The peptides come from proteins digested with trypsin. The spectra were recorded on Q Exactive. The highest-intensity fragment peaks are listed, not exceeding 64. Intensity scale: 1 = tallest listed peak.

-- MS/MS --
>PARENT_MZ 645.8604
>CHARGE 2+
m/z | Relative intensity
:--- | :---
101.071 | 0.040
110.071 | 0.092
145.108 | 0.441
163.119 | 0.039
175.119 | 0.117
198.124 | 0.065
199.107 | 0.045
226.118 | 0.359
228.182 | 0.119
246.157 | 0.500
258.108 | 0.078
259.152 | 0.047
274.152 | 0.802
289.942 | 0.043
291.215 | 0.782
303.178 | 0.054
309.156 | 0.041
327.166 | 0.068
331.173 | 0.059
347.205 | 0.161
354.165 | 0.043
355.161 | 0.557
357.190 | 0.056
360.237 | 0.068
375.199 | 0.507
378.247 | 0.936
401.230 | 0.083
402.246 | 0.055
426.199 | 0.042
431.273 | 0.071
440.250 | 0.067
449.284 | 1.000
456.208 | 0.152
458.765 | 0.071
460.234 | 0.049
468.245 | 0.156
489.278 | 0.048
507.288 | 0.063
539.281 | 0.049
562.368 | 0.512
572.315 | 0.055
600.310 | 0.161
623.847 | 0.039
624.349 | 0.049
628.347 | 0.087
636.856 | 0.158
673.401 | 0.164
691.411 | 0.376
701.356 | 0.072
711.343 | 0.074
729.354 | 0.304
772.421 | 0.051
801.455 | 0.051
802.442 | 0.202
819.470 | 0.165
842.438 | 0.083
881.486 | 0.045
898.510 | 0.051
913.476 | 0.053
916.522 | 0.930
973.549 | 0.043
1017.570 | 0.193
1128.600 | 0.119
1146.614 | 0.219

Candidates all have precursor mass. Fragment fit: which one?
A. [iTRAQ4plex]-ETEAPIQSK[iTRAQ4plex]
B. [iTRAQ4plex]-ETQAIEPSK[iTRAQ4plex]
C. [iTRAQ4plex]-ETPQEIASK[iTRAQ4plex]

C.

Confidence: confident
Fragment ions: 291.22 is y1, 378.25 is y2, 449.28 is y3, 562.37 is y4, 691.41 is y5, 819.47 is y6, 916.52 is y7, 458.77 is y7 2+, 1017.57 is y8, 274.15 is b1, 375.20 is b2, 600.31 is b4, 729.35 is b5, 842.44 is b6, 913.48 is b7, 360.24 is y2-H2O, 431.27 is y3-H2O, 673.40 is y5-H2O, 801.46 is y6-H2O, 802.44 is y6-NH3, 401.23 is y6-H2O 2+, 898.51 is y7-H2O, 357.19 is b2-H2O, 711.34 is b5-H2O, 246.16 is a1, 347.21 is a2, 572.32 is a4, 701.36 is a5, 636.86 is parent-H2O 2+, 198.12 is int. PQ-CO, 199.11 is int. TP, 226.12 is int. PQ, 258.11 is int. QE, 309.16 is int. TPQ-H2O, 327.17 is int. TPQ, 355.16 is int. PQE, 456.21 is int. TPQE, 468.25 is int. PQEI, 539.28 is int. PQEIA, 101.07 is imm. Q, 145.11 is whole tag